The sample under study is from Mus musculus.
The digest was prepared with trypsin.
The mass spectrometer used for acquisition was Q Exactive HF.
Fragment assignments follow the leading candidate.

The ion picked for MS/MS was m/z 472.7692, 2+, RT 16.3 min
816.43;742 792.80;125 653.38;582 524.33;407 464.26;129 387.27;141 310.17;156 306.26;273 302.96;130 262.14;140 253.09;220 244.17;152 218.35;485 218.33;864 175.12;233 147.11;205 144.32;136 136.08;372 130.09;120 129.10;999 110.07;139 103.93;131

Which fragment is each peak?
110.07 -> Imm-H, 136.08 -> Imm-Y, 175.12 -> y1, 387.27 -> y3, 464.26 -> p-NH3^2, 524.33 -> y4, 653.38 -> y5, 816.43 -> y6

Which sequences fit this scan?
KYEHVIR
Assignment confidence: 99%
Could also be: none

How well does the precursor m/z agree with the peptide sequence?
Theory gives m/z 472.7693; the error is then -0.1 ppm.

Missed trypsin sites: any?
1, C-terminal to K1.

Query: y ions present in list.
y1, y3, y4, y5 and y6.

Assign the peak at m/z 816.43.
The ion y6 gives the peak at m/z 816.43; it corresponds to the last 6 residues (YEHVIR), charge 1+.